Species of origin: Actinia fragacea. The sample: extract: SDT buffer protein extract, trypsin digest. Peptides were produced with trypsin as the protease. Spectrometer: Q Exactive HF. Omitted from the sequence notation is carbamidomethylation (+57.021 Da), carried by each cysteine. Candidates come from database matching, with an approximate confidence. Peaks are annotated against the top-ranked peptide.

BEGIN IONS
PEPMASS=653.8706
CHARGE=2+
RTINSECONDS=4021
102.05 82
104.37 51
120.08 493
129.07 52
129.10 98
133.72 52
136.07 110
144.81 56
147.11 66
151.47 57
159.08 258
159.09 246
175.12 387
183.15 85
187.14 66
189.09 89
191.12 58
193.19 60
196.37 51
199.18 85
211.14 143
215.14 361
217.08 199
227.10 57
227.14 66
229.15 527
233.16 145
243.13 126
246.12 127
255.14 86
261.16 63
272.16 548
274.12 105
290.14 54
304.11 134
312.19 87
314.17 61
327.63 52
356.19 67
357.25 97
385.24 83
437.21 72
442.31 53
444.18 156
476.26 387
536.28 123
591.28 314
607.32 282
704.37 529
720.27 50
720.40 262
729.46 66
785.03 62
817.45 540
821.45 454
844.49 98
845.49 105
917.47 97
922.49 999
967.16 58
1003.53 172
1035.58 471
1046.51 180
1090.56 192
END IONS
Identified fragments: y8 (922.49) | b3 (272.16) | imm F (120.08) | y9 (1035.58) | y7 (821.45) | y1 (175.12) | y5 (607.32) | y6 (720.40) | b2 (159.08) | y4 (536.28) | a4 (357.25) | b4 (385.24) | y3 (437.21) | y2 (290.14)
Likeliest peptide: TGLITTLAVFDR
Confidence: 99%
Calculated mass: 1305.7293 Da; Error: -2.0 ppm; From protein: Protocadherin-like protein (LOC116305383, A0A6P8IZC5); Precursor neutral mass: 1305.727 Da; Order not shown by the fragments: T1-G2